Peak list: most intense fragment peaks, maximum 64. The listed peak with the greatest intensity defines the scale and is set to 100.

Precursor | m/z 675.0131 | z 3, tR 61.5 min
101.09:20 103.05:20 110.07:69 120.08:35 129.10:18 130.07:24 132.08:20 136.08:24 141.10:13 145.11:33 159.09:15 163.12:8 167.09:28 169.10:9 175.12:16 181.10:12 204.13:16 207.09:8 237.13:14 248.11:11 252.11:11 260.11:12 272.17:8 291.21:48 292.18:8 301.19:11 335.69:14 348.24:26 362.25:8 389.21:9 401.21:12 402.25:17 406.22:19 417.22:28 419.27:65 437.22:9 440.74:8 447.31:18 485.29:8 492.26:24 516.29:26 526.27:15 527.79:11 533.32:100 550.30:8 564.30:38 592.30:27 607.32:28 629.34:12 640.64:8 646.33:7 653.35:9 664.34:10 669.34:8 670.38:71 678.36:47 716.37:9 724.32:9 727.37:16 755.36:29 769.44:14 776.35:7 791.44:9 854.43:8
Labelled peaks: none made
Best hit: none found

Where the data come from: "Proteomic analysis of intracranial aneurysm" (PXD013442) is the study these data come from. Sample from Homo sapiens. The sample: material: brain vessel tissue; groups in itraq mix: control and three intracranial aneurysm subgroups (pooled). Cleavage enzyme: trypsin. For these measurements the instrument was LTQ Orbitrap and fragmentation was done by HCD.